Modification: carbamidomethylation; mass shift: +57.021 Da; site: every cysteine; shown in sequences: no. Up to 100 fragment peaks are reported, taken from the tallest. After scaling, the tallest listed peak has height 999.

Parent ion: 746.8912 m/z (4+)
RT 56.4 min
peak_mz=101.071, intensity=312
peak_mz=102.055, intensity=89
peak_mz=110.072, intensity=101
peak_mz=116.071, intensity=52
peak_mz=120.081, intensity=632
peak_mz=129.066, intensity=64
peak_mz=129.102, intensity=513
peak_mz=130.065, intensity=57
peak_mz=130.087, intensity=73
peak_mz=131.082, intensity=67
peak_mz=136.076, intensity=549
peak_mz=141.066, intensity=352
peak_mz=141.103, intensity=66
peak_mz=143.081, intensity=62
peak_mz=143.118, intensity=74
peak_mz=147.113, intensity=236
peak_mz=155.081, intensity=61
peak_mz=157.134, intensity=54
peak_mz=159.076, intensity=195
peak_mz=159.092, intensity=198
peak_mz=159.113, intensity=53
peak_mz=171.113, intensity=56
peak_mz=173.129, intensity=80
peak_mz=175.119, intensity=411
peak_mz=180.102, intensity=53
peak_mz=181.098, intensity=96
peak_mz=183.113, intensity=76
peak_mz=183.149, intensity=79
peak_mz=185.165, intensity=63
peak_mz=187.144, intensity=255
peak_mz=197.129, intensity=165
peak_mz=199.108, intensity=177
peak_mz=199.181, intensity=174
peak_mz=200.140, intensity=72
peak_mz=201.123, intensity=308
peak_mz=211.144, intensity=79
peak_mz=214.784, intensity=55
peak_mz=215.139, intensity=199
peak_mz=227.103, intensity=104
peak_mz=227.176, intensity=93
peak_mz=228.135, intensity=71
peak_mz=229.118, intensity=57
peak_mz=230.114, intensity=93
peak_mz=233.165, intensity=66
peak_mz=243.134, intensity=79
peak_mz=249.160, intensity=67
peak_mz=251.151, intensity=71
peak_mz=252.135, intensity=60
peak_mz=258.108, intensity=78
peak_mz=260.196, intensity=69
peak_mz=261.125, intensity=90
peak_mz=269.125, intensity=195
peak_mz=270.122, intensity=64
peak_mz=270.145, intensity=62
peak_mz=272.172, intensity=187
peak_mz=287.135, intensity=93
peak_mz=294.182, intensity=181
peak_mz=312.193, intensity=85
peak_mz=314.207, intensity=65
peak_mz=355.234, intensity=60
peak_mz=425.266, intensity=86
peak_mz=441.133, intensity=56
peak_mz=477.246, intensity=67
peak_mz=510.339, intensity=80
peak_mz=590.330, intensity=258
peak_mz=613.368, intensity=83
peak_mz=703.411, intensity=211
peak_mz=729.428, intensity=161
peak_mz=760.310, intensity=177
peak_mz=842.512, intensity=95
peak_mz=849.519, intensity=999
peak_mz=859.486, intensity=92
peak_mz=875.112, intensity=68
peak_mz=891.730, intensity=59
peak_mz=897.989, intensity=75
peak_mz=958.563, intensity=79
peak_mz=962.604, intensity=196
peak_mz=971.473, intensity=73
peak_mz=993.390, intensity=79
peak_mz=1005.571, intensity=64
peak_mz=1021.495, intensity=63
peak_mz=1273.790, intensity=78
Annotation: y1 +K 147.11; y2 +L 260.20; y3²⁺ +L 187.14; y4 +H 510.34; y7 +PEL 849.52; y7²⁺ 425.27; y8 +L 962.60; y11 +PTL 1273.79; b2 +GT 159.08; b3 +Q 287.14; y1-H2O 129.10; y1-NH3 130.09; b2-H2O 141.07; b3-H2O 269.13; a2 131.08; APT-H2O internal 252.14; APT internal 270.15; PTL-H2O internal 294.18; PTL internal 312.19; PELH internal 477.25; PELHL internal 590.33; PELHLL internal 703.41; immonium Q 101.07; immonium E 102.06; immonium H 110.07; immonium Y 136.08; immonium W 159.09
Suggested sequence: GTQWYEQTKEELM(+15.99)APTLLPELHLLK, probability 90%
PTMs: oxidation on M13
Monoisotopic mass: 2983.5365 Da
Precursor mass error: -0.3 ppm
Matched intensity: 49%
Protein match: Anaphase-promoting complex subunit 1 (ANAPC1, Q9H1A4)
Organism: Homo sapiens
Precursor neutral mass: 2983.536 Da
Residues the ladder does not order: G1-T2, W4-A14, P15-L17, P19-L21

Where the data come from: The digesting enzyme was trypsin. Fragmentation was done with HCD.